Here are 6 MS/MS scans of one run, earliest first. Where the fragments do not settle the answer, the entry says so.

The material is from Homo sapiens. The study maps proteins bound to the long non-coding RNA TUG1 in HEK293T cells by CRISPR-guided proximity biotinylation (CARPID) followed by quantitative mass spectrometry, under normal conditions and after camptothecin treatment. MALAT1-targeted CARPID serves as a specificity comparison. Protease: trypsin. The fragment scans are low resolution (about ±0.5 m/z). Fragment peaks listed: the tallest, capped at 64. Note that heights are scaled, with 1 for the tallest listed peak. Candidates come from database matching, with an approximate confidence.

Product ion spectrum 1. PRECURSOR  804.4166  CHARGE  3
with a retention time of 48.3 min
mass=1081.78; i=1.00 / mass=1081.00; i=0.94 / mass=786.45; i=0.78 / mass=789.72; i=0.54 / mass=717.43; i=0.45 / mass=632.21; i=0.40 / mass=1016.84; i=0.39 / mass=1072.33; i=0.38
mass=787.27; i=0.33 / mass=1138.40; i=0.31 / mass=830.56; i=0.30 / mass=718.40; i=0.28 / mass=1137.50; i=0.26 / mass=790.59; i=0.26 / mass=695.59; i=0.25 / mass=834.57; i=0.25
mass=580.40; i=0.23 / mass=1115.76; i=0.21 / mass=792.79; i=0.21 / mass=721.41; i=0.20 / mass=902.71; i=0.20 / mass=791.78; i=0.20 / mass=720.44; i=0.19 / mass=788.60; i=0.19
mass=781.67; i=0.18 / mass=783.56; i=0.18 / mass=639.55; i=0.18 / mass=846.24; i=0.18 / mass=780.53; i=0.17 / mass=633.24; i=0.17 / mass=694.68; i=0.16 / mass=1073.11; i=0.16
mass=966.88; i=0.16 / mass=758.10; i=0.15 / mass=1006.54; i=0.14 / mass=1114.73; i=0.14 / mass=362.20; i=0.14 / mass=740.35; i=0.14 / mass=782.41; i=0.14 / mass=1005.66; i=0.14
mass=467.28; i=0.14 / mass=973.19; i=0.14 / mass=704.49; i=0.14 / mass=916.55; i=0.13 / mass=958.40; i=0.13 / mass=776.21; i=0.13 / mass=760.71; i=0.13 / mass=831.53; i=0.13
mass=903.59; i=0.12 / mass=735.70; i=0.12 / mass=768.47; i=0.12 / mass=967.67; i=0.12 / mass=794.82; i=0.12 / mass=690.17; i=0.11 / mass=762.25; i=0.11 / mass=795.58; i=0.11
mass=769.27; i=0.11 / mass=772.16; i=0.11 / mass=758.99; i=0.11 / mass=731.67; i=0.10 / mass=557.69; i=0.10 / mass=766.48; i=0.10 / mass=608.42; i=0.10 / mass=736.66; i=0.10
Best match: HIEVQ[+0.9840]ILGDQYGNILHLYER (0.95)
Annotated peaks: {"y3": 467.28, "y4": 580.40, "b5": 608.42, "y10^2": 639.55, "y5": 717.43, "b6 or y18^3": 721.41, "y13^2": 789.72, "y6": 830.56, "y6 13C": 831.53, "b7": 834.57, "y14^2": 846.24, "y15^2": 902.71, "b16^2": 916.55, "b17^2": 973.19, "b9": 1006.54, "y17^2": 1016.84, "y18^2": 1081.00, "y9": 1114.73}

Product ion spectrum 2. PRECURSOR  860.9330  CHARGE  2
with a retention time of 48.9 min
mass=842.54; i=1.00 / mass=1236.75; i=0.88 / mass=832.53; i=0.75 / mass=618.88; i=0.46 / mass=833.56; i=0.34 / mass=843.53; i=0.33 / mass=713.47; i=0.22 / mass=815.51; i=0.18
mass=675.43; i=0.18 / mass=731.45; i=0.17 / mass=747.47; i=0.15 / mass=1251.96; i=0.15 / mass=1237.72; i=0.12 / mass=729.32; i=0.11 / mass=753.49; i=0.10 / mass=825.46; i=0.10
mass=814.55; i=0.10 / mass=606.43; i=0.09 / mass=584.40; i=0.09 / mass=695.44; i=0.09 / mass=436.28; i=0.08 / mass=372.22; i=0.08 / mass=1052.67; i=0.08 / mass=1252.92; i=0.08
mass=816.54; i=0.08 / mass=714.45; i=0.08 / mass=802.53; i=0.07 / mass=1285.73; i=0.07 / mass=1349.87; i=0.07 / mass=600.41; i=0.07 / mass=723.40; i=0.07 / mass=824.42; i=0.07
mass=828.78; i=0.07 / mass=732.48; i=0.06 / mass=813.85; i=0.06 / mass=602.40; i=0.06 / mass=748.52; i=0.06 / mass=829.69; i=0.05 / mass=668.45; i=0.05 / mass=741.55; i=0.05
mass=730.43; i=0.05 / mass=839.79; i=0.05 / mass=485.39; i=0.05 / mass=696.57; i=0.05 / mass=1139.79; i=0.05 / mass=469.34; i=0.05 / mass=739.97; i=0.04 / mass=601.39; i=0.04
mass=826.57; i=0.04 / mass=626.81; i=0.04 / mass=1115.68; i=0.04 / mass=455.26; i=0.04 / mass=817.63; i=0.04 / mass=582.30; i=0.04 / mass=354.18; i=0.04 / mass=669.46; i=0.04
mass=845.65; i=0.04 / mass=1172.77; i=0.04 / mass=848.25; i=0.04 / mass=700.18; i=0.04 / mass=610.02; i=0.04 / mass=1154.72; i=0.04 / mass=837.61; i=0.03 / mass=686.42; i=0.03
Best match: EIELPSGQ[+0.9840]LM[+15.9949]GLFNR (0.95)
Annotated peaks: {"b3-H2O": 354.18, "b3": 372.22, "y3": 436.28, "b4": 485.39, "b5": 582.30, "y5": 606.43, "y11^2": 618.88, "b6": 669.46, "y12^2": 675.43, "y13^2": 739.97, "y6": 753.49, "b8-H2O": 837.61, "y9": 1052.67, "b10": 1115.68, "y10": 1139.79, "b11-H2O": 1154.72, "b11": 1172.77, "y11": 1236.75, "y11 13C": 1237.72, "b12": 1285.73, "y12": 1349.87}

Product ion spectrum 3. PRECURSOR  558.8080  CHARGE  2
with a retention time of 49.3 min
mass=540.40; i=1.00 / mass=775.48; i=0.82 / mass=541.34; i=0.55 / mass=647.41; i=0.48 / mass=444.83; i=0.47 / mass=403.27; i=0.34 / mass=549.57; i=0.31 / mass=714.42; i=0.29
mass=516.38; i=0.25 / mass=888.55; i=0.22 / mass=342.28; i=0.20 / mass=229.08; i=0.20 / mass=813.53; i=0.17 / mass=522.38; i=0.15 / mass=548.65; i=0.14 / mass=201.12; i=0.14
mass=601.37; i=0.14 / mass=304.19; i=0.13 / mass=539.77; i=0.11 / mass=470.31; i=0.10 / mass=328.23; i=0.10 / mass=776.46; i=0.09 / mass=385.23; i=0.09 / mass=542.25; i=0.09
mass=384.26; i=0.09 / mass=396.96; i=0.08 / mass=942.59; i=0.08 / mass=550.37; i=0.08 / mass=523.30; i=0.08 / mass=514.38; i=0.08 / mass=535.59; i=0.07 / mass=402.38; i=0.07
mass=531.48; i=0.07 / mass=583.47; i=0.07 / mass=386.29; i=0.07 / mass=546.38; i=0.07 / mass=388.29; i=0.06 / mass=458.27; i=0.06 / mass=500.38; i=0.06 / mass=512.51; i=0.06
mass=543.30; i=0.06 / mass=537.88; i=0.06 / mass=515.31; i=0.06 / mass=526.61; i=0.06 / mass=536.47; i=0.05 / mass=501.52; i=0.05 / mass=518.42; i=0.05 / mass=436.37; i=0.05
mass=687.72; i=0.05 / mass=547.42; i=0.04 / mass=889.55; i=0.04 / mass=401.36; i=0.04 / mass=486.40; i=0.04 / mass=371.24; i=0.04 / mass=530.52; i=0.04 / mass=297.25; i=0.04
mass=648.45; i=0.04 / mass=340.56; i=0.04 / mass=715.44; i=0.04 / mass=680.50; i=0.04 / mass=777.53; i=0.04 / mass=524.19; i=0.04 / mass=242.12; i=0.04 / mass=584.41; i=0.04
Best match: DLIQMLVQ[+0.9840]R (0.99)
Annotated peaks: {"a2": 201.12, "b2": 229.08, "y2": 304.19, "b3": 342.28, "y3-H2O": 385.23, "y6^2": 388.29, "y3": 403.27, "y7^2": 444.83, "b4": 470.31, "y4": 516.38, "precursor-H2O^2": 549.57, "b5": 601.37, "y5": 647.41, "y5 13C": 648.45, "b6": 714.42, "b6 13C": 715.44, "y6": 775.48, "y6 13C": 776.46, "b7": 813.53, "y7": 888.55, "y7 13C": 889.55, "b8": 942.59}

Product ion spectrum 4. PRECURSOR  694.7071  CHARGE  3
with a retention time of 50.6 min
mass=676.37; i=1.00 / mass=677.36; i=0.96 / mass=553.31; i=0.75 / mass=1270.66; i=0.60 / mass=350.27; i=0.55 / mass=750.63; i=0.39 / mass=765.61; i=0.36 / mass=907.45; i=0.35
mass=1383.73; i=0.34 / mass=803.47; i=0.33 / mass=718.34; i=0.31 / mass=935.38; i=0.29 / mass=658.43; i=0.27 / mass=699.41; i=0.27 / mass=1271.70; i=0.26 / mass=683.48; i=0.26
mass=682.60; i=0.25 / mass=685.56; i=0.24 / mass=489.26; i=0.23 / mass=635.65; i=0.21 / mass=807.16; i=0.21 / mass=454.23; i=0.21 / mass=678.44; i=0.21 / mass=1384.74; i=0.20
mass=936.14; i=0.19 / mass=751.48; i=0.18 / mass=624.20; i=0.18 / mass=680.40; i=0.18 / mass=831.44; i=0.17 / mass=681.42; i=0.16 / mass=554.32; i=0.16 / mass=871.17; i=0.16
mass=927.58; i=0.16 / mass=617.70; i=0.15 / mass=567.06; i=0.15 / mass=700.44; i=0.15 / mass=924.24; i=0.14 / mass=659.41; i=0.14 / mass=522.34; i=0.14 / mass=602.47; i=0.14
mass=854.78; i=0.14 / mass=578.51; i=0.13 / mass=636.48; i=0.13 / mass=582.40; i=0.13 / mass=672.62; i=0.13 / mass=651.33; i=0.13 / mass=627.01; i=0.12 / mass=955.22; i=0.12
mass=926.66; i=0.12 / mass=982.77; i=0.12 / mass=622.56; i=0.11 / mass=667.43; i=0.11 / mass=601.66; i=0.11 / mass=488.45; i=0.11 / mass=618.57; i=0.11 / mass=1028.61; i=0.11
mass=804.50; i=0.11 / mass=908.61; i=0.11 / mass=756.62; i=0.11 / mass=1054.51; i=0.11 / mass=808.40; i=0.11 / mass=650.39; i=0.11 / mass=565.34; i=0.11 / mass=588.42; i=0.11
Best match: PGMAPVPTGVFTDIPISNIR (0.99)
Annotated peaks: {"y6^2": 350.27, "b5": 454.23, "y4": 489.26, "b6": 553.31, "b6 13C": 554.32, "b12^2": 578.51, "y10^2": 588.42, "y5": 602.47, "b13-H2O^2": 627.01, "b7": 650.39, "b14-H2O^2": 683.48, "y6": 699.41, "y6 13C": 700.44, "y14-H2O^2": 756.62, "y14^2": 765.61, "b10": 907.45, "b10 13C": 908.61, "y8": 927.58, "y9": 1028.61, "b11": 1054.51, "b13": 1270.66, "b13 13C": 1271.70, "b14": 1383.73, "b14 13C": 1384.74}

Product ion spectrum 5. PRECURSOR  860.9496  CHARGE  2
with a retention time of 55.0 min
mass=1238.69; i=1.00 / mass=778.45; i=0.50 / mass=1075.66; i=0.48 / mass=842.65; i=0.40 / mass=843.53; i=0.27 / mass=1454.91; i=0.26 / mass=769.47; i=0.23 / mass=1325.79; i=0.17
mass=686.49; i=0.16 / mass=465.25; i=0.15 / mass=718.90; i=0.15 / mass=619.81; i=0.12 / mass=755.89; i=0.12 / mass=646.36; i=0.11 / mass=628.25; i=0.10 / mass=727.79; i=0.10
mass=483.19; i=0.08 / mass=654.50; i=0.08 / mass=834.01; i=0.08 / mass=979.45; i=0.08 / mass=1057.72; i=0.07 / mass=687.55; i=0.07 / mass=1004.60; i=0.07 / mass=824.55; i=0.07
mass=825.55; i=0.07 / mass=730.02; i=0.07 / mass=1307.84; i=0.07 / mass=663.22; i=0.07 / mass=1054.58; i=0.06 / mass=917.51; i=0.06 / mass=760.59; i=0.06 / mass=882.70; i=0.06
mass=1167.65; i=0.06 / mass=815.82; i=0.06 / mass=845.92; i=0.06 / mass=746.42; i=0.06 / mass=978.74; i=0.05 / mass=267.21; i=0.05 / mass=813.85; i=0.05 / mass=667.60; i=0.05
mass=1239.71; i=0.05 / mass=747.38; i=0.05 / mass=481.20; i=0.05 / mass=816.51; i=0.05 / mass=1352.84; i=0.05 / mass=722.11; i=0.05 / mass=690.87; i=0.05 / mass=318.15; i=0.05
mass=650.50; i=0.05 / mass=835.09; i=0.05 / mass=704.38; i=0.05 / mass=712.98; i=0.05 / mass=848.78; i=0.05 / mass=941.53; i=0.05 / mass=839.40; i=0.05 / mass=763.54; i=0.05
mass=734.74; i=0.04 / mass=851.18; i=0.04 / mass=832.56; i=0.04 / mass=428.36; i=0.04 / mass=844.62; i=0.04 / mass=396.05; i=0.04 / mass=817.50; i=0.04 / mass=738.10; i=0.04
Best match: AALLNAILHSAYSETF (0.99)
Annotated peaks: {"y2": 267.21, "y3": 396.05, "y4-H2O or b5-H2O": 465.25, "y4": 483.19, "y11^2 or b12^2": 619.81, "y5-H2O": 628.25, "y5": 646.36, "b7-NH3": 650.50, "b13-H2O^2": 654.50, "b14-H2O^2": 718.90, "b14^2": 727.79, "b8-NH3": 763.54, "b15-H2O^2": 769.47, "b15^2": 778.45, "b9": 917.51, "y8": 941.53, "b10": 1004.60, "y9": 1054.58, "b11-H2O": 1057.72, "b11": 1075.66, "y10": 1167.65, "y11 or b12": 1238.69, "b13-H2O": 1307.84, "b13": 1325.79, "b14": 1454.91}

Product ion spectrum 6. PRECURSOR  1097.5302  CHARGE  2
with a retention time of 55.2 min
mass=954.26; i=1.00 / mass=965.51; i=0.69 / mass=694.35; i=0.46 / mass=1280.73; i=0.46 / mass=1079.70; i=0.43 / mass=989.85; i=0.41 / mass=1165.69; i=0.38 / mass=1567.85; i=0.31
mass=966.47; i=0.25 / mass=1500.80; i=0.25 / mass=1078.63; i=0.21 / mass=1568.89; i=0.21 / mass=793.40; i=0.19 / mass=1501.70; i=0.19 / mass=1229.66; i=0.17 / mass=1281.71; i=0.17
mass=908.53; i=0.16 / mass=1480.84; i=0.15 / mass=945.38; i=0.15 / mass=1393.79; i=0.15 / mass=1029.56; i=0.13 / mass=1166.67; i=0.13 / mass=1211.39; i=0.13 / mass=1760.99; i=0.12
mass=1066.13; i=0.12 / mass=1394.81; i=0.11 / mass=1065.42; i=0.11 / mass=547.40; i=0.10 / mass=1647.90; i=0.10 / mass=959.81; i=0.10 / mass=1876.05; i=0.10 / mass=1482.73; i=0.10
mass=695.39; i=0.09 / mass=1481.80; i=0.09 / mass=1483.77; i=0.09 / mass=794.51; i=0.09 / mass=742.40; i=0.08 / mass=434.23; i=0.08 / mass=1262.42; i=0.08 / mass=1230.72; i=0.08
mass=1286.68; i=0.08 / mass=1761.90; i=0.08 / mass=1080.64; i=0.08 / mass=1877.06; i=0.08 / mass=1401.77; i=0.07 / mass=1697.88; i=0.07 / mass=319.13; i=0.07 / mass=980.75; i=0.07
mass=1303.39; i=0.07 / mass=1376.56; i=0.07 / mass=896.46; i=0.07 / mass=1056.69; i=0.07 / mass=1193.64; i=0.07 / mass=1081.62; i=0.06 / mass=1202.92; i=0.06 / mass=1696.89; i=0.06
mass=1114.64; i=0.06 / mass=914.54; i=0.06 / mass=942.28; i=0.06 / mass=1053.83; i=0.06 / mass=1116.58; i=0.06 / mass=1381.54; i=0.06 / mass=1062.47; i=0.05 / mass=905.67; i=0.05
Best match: SQ[+0.9840]APLESSLDSLGDVFLDSGR (0.70)
Annotated peaks: {"y3": 319.13, "y4": 434.23, "y5": 547.40, "y6": 694.35, "y6 13C": 695.39, "y7": 793.40, "y7 13C": 794.51, "b9-H2O": 896.46, "y17^2": 905.67, "y8": 908.53, "b9": 914.54, "y18^2": 954.26, "y9": 965.51, "y9 13C": 966.47, "y19-H2O^2": 980.75, "y19^2": 989.85, "b10": 1029.56, "y10": 1078.63, "b11": 1116.58, "y11": 1165.69, "y11 13C": 1166.67, "b12": 1229.66, "b12 13C": 1230.72, "y12": 1280.73, "y12 13C": 1281.71, "b13": 1286.68, "y13": 1393.79, "y13 13C": 1394.81, "b14": 1401.77, "y14": 1480.84, "y14 13C": 1481.80, "b15-H2O": 1482.73, "b15": 1500.80, "b15 13C": 1501.70, "y15": 1567.85, "y15 13C": 1568.89, "b16": 1647.90, "y16": 1696.89, "y16 13C": 1697.88, "b17": 1760.99, "b17 13C": 1761.90, "b18": 1876.05, "b18 13C": 1877.06}